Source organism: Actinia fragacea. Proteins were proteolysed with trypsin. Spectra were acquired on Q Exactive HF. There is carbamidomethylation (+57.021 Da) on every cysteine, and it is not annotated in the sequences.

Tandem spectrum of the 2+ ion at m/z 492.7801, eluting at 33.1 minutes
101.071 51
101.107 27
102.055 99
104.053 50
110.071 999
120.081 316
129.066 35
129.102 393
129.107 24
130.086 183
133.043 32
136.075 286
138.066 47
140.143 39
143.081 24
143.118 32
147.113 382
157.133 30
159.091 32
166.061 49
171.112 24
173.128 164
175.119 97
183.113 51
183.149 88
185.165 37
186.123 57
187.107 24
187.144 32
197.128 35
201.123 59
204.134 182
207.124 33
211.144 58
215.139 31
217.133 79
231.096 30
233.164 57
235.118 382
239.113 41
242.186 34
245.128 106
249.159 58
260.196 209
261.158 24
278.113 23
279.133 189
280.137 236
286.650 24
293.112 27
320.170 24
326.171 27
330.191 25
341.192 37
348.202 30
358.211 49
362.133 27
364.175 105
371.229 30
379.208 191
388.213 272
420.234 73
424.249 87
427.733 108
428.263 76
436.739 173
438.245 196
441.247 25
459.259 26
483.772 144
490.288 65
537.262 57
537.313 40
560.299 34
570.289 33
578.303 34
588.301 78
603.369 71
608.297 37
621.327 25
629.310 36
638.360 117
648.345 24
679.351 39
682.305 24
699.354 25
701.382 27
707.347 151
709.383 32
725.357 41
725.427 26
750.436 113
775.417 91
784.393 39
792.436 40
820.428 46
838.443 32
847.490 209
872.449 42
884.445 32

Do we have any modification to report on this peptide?
Negative.

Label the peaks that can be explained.
147.113 y1 | 260.196 y2 | 490.288 y4 | 603.369 y5 | 750.436 y6 | 847.490 y7 | 424.249 y7^2+ | 235.118 b2 | 725.357 b6 | 838.443 b7 | 129.102 y1-H2O | 130.086 y1-NH3 | 242.186 y2-H2O | 371.229 y3-H2O | 364.175 b3-H2O | 578.303 b5-H2O | 707.347 b6-H2O | 820.428 b7-H2O | 207.124 a2 | 483.772 precursor-H2O^2+ | 187.144 int. LT-CO | 197.128 int. LT-H2O | 215.139 int. LT | 217.133 int. PF-CO | 231.096 int. TE | 233.164 int. FL-CO | 245.128 int. PF | 261.158 int. FL | 358.211 int. PFL | 459.259 int. PFLT | 588.301 int. PFLTE | 701.382 int. PFLTEL | 101.107 imm K | 102.055 imm E | 110.071 imm H | 120.081 imm F

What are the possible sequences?
HPFLTELK, 0.99